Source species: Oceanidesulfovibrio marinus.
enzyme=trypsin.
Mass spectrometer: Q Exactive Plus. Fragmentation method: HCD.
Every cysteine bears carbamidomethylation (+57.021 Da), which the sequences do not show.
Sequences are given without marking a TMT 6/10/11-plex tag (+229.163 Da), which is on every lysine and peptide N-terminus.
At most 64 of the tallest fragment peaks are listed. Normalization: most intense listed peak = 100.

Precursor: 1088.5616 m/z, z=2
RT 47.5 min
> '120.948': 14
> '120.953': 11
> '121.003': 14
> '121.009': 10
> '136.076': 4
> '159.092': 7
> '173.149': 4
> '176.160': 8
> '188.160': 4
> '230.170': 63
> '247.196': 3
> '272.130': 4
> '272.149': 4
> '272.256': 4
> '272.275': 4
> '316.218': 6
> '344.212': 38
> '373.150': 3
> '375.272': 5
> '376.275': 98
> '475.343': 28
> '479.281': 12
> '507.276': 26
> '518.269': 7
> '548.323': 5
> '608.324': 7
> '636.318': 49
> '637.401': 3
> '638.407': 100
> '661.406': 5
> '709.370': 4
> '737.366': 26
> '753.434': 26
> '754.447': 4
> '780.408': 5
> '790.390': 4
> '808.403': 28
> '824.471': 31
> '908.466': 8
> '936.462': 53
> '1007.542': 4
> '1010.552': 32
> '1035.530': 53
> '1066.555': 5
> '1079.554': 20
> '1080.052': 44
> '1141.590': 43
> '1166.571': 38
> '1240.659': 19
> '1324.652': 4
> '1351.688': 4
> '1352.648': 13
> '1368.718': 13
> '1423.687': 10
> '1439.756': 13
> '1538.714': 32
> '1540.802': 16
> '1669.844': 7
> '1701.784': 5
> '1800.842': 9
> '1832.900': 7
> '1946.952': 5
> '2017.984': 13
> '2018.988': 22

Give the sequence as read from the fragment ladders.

At charge 2+, a precursor m/z of 1088.5616 gives a neutral mass of 2175.109 Da.

In the y series, reading runs from the C-terminus and begins at water plus a proton (19.018):
y1 376.275: +357.257 = K(+229.16)
y2 475.343: +99.068 = V
y3 638.407: +163.064 = Y
y4 753.434: +115.027 = D
y5 824.471: +71.037 = A
y6 1010.552: +186.081 = W
y7 1141.590: +131.038 = M
y8 1240.659: +99.069 = V
y9 1368.718: +128.059 = Q
y10 1439.756: +71.038 = A
y11 1540.802: +101.046 = T
y12 1669.844: +129.042 = E
y13 1832.900: +163.056 = Y
Delta mass, final y ion to intact peptide (MH+): 343.22 = N with the terminal +229.16

b-ion series, N-terminus onward, starting at 1.007 (a proton):
b1 344.212: +343.205 = N with the terminal +229.16
b2 507.276: +163.064 = Y
b3 636.318: +129.042 = E
b4 737.366: +101.048 = T
b5 808.403: +71.037 = A
b6 936.462: +128.059 = Q
b7 1035.530: +99.068 = V
b8 1166.571: +131.041 = M
b9 1352.648: +186.077 = W
b10 1423.687: +71.039 = A
b11 1538.714: +115.027 = D
b12 1701.784: +163.070 = Y
b13 1800.842: +99.058 = V
End of the b ladder to MH+ - H2O: 357.26 = K(+229.16)

Match: NYETAQVMWADYVK, calculated mass 2175.108 Da.

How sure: very strong, 99%
Peak assignments: y1 = 376.275; y2 = 475.343; y3 = 638.407; y4 = 753.434; y5 = 824.471; y6 = 1010.552; y7 = 1141.590; y8 = 1240.659; y9 = 1368.718; y10 = 1439.756; y11 = 1540.802; y12 = 1669.844; y13 = 1832.900; b1 = 344.212; b2 = 507.276; b3 = 636.318; b4 = 737.366; b5 = 808.403; b6 = 936.462; b7 = 1035.530; b8 = 1166.571; b9 = 1352.648; b10 = 1423.687; b11 = 1538.714; b12 = 1701.784; b13 = 1800.842; y9-NH3 = 1351.688; b5-H2O = 790.390; a1 = 316.218; a2 = 479.281; a3 = 608.324; a4 = 709.370; a5 = 780.408; a6 = 908.466; a7 = 1007.542; a9 = 1324.652; parent-H2O++ = 1079.554; parent-NH3++ = 1080.052; internal-WAD = 373.150; imm(Y) = 136.076; imm(W) = 159.092; tag ion = 230.170